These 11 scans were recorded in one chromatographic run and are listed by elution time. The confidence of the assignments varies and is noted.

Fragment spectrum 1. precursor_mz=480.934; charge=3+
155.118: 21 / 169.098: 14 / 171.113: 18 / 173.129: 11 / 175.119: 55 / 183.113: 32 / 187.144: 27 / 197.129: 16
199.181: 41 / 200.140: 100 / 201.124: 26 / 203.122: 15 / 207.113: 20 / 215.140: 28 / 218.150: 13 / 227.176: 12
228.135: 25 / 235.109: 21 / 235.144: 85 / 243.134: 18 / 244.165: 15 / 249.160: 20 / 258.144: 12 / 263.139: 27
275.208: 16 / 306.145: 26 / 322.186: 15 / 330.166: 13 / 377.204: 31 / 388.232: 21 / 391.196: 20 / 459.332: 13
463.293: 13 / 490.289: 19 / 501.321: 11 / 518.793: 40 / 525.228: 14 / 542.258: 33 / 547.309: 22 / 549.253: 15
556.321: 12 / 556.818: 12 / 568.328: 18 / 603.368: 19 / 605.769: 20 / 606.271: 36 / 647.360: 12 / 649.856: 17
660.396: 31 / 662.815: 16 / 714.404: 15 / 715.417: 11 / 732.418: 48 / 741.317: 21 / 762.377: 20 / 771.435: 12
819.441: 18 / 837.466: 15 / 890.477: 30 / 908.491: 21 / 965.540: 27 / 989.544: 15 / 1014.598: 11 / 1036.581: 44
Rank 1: AAYVAGADLQALKK with a sodium ion in place of a proton (+21.982 Da); the site is not settled (confidence 0.90)
Neutral mass: 1439.780 Da
Assigned peaks: y2 275.208 | y4 459.332 | y9 965.540 | y10 1036.581 | y10(2+) 518.793 | y11(2+) 568.328 | y12(2+) 649.856 | b3 306.145 | b8 741.317

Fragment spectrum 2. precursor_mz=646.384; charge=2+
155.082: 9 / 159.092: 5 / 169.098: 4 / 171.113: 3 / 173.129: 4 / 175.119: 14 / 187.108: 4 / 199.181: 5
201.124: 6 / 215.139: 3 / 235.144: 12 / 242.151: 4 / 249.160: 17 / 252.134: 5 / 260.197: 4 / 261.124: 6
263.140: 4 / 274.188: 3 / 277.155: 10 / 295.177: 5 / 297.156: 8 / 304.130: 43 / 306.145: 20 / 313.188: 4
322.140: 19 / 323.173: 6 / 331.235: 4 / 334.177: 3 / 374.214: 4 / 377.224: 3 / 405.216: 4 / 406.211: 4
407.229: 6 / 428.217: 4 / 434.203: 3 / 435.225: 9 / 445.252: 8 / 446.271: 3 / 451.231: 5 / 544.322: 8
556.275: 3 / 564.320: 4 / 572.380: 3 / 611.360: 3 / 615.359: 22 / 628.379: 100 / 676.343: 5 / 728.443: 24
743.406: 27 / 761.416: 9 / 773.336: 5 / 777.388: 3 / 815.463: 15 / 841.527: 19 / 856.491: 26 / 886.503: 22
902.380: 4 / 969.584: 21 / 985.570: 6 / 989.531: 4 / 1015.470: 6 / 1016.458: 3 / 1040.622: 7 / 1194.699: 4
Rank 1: PGPAQLLAVAGAAR (confidence 0.99)
Calculated monoisotopic mass: 1290.7408 Da
Bonds covered: 11 of 13
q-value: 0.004
Neutral mass: 1290.753 Da
Assigned peaks: y1 175.119 | y4 374.214 | y5 445.252 | y6 544.322 | y7 615.359 | y8 728.443 | y9 841.527 | y10 969.584 | y11 1040.622 | y13 1194.699 | b2 155.082 | b3 252.134 | b4 323.173 | b5 451.231 | b6 564.320 | b5-NH3 434.203 | a4 295.177 | int(AVA) 242.151 | int(PAQ) 297.156 | int(AQL) 313.188

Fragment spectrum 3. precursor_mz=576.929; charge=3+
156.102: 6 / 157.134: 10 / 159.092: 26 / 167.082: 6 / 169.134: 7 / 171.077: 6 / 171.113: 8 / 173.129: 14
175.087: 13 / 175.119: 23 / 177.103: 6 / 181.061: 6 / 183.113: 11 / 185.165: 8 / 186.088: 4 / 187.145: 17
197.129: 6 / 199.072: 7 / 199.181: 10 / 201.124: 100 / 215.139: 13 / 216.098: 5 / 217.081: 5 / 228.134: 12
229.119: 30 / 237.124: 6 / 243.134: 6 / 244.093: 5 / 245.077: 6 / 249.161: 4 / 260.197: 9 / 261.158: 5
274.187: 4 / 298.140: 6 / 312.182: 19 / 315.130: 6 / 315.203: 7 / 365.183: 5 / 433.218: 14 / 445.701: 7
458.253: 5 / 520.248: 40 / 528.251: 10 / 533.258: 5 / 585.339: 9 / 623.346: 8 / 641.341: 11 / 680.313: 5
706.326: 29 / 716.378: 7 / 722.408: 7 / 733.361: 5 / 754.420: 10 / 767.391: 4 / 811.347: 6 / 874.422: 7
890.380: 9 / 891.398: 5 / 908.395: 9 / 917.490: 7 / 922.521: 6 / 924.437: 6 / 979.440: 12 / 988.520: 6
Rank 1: DIESTGFAW[Oxidation]WSGNSR (confidence 0.75)
Neutral mass: 1727.765 Da
Assigned peaks: y1 175.119 | y4 433.218 | y5 520.248 | y6 706.326 | y7 908.395 | y8 979.440 | b2 229.119 | y7-H2O(2+) 445.701 | a2 201.124 | int(ES-H2O) 199.072 | int(IE-CO) 215.139 | int(ES) 217.081 | int(IE) 243.134 | immonium W 159.092

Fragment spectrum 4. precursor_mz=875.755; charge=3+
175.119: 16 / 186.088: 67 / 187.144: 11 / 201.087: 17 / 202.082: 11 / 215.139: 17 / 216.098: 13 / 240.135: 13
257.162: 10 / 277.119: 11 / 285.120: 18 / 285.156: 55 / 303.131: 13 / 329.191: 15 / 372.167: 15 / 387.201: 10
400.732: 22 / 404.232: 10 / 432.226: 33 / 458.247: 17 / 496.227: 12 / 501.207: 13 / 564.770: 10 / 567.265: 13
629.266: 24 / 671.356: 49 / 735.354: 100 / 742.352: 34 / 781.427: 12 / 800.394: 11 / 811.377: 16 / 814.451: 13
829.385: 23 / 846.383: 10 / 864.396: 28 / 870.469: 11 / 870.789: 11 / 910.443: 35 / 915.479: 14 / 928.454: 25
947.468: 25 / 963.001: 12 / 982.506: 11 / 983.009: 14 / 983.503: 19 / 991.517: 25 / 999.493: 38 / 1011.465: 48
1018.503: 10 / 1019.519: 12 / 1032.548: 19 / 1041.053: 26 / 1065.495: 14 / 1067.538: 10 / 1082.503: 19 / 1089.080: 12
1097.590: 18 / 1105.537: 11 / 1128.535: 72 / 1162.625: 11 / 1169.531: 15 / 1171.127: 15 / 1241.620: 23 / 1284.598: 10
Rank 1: AFH[Oxidation]EQLSVAEITNSAFEPASMMAK (confidence 0.70)
Neutral mass: 2624.243 Da
Assigned peaks: y5 567.265 | y7 735.354 | y8 864.396 | y9 1011.465 | y10 1082.503 | y11 1169.531 | b3 372.167 | b4 501.207 | b5 629.266 | b6 742.352 | b7 829.385 | b8 928.454 | b9 999.493 | b10 1128.535 | b10(2+) 564.770 | b11 1241.620 | y8-H2O 846.383 | b7-H2O 811.377 | b8-H2O 910.443 | int(IT-CO) 187.144 | int(AE) 201.087 | int(NS) 202.082 | int(IT) 215.139 | int(TN) 216.098 | int(FE) 277.119 | int(TNS-H2O) 285.120 | int(TNS) 303.131

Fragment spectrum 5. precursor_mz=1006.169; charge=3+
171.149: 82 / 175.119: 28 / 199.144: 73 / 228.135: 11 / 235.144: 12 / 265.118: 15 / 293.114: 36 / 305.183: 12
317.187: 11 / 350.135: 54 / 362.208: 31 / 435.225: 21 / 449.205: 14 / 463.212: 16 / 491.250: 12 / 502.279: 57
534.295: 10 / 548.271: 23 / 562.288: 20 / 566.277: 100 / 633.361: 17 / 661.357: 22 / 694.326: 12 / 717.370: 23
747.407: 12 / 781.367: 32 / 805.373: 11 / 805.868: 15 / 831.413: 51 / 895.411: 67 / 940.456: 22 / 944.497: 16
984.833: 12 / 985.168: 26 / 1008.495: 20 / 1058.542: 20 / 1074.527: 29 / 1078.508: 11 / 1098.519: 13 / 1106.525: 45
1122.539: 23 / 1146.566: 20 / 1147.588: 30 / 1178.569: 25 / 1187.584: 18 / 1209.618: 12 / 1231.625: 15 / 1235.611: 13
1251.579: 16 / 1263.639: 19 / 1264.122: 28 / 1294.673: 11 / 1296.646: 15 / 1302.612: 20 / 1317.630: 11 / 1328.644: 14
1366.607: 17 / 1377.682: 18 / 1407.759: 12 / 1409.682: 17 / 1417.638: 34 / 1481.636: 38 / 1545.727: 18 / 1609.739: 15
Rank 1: unidentified
Neutral mass: 3015.485 Da

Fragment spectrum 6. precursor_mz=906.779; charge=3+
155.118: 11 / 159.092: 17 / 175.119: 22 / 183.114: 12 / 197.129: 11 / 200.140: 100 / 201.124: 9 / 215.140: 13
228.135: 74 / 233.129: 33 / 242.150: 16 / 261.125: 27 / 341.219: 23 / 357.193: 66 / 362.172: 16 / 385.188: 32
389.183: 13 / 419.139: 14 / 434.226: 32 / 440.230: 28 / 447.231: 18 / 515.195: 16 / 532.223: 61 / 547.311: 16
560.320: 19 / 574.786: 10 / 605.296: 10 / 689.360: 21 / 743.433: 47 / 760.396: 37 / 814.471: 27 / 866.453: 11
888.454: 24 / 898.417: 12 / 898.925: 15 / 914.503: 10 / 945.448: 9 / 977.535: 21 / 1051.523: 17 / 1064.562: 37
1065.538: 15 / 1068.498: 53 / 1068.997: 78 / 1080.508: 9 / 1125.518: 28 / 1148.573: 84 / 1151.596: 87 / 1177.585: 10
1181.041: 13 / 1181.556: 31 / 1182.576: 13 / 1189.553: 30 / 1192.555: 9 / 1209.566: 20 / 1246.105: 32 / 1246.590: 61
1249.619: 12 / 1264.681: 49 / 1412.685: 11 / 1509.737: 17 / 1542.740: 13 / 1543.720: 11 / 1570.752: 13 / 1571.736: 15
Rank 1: none found
Neutral mass: 2717.315 Da

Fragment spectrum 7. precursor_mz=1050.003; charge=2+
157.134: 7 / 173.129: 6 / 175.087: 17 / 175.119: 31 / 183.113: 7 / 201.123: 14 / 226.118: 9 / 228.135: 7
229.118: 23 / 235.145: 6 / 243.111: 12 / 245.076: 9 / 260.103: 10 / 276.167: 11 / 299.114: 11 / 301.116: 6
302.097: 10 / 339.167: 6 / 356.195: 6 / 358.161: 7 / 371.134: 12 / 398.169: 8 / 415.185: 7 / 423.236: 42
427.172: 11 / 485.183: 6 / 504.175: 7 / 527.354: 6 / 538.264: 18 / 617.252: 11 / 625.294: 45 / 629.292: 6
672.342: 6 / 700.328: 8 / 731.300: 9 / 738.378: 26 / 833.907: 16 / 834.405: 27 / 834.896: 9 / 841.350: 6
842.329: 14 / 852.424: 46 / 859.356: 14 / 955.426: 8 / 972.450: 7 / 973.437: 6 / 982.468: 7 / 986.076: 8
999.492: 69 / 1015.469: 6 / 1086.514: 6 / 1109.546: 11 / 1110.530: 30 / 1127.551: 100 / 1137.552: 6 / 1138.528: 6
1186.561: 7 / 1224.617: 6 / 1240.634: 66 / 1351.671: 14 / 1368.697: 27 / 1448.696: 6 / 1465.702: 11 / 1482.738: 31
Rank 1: LDEGW[Oxidation]NQIQFNLSDFTR (confidence 0.75)
Neutral mass: 2097.991 Da
Assigned peaks: y1 175.119 | y2 276.167 | y3 423.236 | y4 538.264 | y5 625.294 | y6 738.378 | y7 852.424 | y8 999.492 | y9 1127.551 | y10 1240.634 | y11 1368.697 | y12 1482.738 | b2 229.118 | b3 358.161 | b4 415.185 | b5 617.252 | b6 731.300 | b7 859.356 | b8 972.450 | y7-H2O 834.405 | y8-NH3 982.468 | y9-H2O 1109.546 | y9-NH3 1110.530 | y11-NH3 1351.671 | y12-NH3 1465.702 | y13-H2O(2+) 833.907 | b7-H2O 841.350 | b7-NH3 842.329 | b8-NH3 955.426 | a2 201.123 | int(NL) 228.135 | int(NQ) 243.111 | int(DE) 245.076 | int(GW[Oxidation]) 260.103 | int(DEG) 302.097 | int(NQI) 356.195 | int(DEGW[Oxidation]) 504.175

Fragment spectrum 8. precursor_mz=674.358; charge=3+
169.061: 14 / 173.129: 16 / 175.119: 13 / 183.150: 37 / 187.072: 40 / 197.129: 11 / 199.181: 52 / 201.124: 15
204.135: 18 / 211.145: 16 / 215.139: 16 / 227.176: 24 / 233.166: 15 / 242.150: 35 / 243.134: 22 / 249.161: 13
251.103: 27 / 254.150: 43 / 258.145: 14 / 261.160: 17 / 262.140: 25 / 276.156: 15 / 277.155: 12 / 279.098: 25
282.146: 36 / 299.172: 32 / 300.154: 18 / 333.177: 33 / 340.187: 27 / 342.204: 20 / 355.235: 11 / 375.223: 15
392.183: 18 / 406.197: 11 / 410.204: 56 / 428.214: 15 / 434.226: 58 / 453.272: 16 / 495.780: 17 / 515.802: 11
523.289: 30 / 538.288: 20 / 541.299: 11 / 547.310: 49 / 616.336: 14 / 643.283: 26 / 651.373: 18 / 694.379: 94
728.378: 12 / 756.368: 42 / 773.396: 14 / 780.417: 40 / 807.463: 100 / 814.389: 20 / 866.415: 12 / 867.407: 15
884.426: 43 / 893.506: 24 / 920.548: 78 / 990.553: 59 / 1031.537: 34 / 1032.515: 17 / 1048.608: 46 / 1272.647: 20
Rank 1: LLDYIEPTFIHVMQDGK via the M+2 peak (confidence 0.40)
Neutral mass: 2020.052 Da (M+2 peak)
Assigned peaks: y2 204.135 | y7 814.389 | y11 1272.647 | b2 227.176 | b3 342.204 | a2 199.181

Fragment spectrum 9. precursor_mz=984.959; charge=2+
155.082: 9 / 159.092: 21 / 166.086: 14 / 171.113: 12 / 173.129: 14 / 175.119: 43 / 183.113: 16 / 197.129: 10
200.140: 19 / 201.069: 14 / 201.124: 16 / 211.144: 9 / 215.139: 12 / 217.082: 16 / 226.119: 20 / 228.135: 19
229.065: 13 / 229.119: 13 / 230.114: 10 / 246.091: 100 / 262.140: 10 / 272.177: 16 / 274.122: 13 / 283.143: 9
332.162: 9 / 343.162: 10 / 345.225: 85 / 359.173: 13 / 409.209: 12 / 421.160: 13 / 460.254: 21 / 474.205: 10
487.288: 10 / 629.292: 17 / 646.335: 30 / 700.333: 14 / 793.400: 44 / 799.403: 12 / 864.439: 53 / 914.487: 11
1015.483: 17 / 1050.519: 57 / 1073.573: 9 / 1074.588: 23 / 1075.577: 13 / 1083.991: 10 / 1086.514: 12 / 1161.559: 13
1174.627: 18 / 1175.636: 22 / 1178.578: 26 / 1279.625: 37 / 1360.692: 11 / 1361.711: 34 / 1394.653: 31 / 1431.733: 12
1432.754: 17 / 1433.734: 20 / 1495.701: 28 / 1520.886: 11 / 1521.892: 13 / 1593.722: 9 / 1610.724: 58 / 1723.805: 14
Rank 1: MNIDTDTQWAFWD[Methyl]GVR (confidence 0.65); MNIDTDTQWAFWDGVR[Methyl] (confidence 0.05)
Neutral mass: 1967.903 Da
Assigned peaks, assuming the first: y1 175.119 | y4 460.254 | y5 646.335 | y6 793.400 | y7 864.439 | y8 1050.519 | y9 1178.578 | y10 1279.625 | y11 1394.653 | y12 1495.701 | y13 1610.724 | y14 1723.805 | b2 246.091 | b3 359.173 | b4 474.205 | y9-NH3 1161.559 | b2-NH3 229.065 | int(NI-CO) 200.140 | int(ID-CO) 201.124 | int(DT) 217.082 | int(NI) 228.135 | int(ID) 229.119 | int(TQ) 230.114 | int(NID) 343.162 | immonium W 159.092

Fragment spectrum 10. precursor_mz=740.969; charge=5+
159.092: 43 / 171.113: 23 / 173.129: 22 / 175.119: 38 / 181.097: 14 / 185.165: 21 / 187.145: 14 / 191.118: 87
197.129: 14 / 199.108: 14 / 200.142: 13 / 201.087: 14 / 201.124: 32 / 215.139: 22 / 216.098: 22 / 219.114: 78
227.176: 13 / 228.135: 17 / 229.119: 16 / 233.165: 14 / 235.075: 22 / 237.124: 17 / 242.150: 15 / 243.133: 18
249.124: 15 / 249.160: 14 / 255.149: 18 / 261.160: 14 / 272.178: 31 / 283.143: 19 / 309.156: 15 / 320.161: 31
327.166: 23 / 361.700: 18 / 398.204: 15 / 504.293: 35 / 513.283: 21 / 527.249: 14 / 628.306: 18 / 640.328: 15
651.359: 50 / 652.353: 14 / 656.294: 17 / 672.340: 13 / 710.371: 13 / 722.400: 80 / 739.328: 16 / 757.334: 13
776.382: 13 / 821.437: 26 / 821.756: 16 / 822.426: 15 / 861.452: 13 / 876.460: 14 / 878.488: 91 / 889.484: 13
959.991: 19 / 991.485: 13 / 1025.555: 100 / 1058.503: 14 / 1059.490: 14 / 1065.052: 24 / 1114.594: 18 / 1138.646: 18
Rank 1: AFNPTQAEETYSMVTANRFWSQIFGVAFSNKR via the M+3 peak (confidence 0.60); AFN[Deamidated]PTQAEETYSMVTANRFWSQIFGVAFSNKR via the M+2 peak (confidence 0.25); AFNPTQ[Deamidated]AEETYSMVTANRFWSQIFGVAFSNKR via the M+2 peak (confidence 0.05)
Neutral mass: 3699.809 Da (M+3 peak)
Assigned peaks, assuming the first: y1 175.119 | y4 504.293 | y5 651.359 | y6 722.400 | y6(2+) 361.700 | y8 878.488 | y9 1025.555 | y9(2+) 513.283 | y10 1138.646 | y18(2+) 1065.052 | y18(3+) 710.371 | y19(2+) 1114.594 | b2 219.114 | y8-NH3 861.452 | a2 191.118 | int(VA) 171.113 | int(VT-CO) 173.129 | int(PT-H2O) 181.097 | int(PT) 199.108 | int(AE) 201.087 | int(VT) 201.124 | int(SQ) 216.098 | int(GVA) 228.135 | int(IF-CO) 233.165 | int(QI) 242.150 | int(IF) 261.160 | int(PTQ-H2O) 309.156 | int(PTQ) 327.166 | int(PTQA) 398.204 | int(PTQAE) 527.249 | int(PTQAEE) 656.294 | immonium W 159.092

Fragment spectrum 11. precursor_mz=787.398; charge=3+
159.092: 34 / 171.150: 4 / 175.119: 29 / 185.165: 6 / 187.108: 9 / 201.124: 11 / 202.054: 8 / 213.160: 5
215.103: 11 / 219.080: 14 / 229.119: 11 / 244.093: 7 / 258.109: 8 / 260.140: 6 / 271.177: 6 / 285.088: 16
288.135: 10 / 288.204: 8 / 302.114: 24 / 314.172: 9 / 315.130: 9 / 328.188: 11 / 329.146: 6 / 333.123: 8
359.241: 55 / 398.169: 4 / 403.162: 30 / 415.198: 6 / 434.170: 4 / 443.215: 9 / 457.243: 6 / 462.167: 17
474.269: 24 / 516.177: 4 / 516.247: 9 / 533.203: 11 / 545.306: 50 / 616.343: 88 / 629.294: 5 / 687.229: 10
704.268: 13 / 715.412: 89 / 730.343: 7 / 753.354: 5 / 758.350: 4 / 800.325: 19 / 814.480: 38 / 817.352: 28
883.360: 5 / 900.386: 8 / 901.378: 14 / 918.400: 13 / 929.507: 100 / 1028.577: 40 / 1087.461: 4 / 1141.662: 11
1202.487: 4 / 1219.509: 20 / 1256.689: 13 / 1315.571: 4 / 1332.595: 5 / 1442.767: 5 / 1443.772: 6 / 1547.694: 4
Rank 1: unassigned
Neutral mass: 2359.172 Da

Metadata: Enzyme: trypsin. MS instrument: Q Exactive.